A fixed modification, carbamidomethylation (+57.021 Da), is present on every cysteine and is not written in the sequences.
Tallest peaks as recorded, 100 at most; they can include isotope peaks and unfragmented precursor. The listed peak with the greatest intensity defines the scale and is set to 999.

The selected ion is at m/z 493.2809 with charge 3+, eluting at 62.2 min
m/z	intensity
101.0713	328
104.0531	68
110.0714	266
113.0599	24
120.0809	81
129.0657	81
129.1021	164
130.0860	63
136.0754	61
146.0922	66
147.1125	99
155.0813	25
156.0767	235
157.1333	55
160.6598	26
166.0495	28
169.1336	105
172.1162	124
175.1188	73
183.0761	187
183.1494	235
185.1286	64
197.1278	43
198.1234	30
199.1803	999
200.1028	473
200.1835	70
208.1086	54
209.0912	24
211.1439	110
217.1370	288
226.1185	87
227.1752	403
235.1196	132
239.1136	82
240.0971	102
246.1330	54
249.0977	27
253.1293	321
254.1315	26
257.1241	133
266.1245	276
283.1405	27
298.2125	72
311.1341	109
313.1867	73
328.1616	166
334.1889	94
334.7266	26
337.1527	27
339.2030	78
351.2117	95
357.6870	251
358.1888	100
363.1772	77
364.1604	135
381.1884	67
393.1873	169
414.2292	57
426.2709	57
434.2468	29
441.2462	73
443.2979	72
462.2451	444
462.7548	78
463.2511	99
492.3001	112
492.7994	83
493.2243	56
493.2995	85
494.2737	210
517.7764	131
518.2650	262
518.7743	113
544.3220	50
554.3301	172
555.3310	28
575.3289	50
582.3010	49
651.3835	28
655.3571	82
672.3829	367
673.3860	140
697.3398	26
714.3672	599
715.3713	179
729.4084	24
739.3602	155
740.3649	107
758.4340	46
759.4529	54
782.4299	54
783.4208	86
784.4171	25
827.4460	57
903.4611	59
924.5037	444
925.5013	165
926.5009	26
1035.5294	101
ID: LLAQQPLPVHQPH
Posterior probability: 0.99
Modifications: none; Theoretical neutral mass: 1476.8201 Da; Error: +0.5 ppm; Source protein: Parkin coregulated gene protein (PACRG, Q96M98); Precursor neutral mass: 1476.821 Da; Order not shown by the fragments: P8-H10
Fragment matches:
- Imm-Q, 101.0713
- Imm-H, 110.0714
- y(1), 156.0767
- internal LA-CO, 157.1333
- internal PV-CO, 169.1336
- internal PL-CO, 183.1494
- internal LA, 185.1286
- internal PV, 197.1278
- internal QP-CO, 198.1234
- a(2), 199.1803
- internal AQ, 200.1028
- a(2) isotope, 200.1835
- internal PL, 211.1439
- internal QP, 226.1185
- b(2), 227.1752
- y(2)-H2O, 235.1196
- y(2), 253.1293
- y(2) isotope, 254.1315
- internal QQ, 257.1241
- internal HQ, 266.1245
- b(3), 298.2125
- internal LAQ, 313.1867
- internal AQQ, 328.1616
- internal PVH, 334.1889
- internal QPL, 339.2030
- y(6)++, 357.6870
- y(6)++ isotope, 358.1888
- y(3)-H2O, 363.1772
- y(3)-NH3, 364.1604
- y(3), 381.1884
- y(7)++, 414.2292
- b(4), 426.2709
- internal LAQQ, 441.2462
- internal PVHQ, 462.2451
- y(8)++, 462.7548
- internal PVHQ isotope, 463.2511
- internal PLPVH, 544.3220
- b(5), 554.3301
- b(5) isotope, 555.3310
- y(10)-NH3++, 582.3010
- b(6), 651.3835
- internal PLPVHQ, 672.3829
- internal PLPVHQ isotope, 673.3860
- y(6)-NH3, 697.3398
- y(6), 714.3672
- y(6) isotope, 715.3713
- y(7), 827.4460
- y(8), 924.5037
- y(8) isotope, 925.5013
- y(8) 2nd isotope, 926.5009
- y(9)-NH3, 1035.5294

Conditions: The sample was obtained from Homo sapiens. Sample conditions: material: ejaculated spermatozoa. The spectra were recorded with HCD fragmentation.